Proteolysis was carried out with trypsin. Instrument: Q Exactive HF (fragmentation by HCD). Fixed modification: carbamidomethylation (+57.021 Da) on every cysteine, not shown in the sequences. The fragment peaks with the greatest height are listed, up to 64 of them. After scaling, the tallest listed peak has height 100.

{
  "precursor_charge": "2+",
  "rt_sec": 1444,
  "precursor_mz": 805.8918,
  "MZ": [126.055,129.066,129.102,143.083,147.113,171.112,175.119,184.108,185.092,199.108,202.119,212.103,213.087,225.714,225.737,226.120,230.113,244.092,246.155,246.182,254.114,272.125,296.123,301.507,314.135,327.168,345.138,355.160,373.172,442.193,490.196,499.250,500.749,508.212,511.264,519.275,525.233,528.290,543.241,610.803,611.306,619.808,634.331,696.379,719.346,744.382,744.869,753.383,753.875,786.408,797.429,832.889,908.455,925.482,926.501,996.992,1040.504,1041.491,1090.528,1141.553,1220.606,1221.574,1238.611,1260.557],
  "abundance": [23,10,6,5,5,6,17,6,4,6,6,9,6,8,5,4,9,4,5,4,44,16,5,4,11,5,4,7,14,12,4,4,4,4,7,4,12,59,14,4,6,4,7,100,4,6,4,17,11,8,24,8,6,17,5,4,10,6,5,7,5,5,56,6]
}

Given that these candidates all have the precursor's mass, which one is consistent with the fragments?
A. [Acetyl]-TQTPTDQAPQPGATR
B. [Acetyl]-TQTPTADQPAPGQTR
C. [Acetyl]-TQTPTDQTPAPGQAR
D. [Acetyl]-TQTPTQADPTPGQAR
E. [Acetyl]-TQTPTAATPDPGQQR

(C)

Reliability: 99%
Labelled peaks: y(7) (696.379); y(5) (528.290); y(12) (1238.611); b(2)-H2O (254.114); y(8) (797.429); y(9) (925.482); y(1) (175.119); b(2) (272.125); int(PTDQT) (543.241); b(3) (373.172); int(PTDQ) (442.193); int(PTD) (314.135); y(10) (1040.504); int(QT-H2O) (212.103); int(QT) (230.113); y(11) (1141.553); b(3)-H2O (355.160); y(5)-NH3 (511.264); int(TP) (199.108); int(QT-CO) (202.119); y(9)-NH3 (908.455); y(12)-NH3++ (611.306); int(TP-CO) (171.112); y(12)-NH3 (1221.574); y(2) (246.155); y(12)-H2O (1220.606); int(PTD-H2O) (296.123); int(QTP) (327.168); y(12)-H2O++ (610.803); y(12)++ (619.808); int(TDQ) (345.138); int(DQ) (244.092); int(APG) (226.120)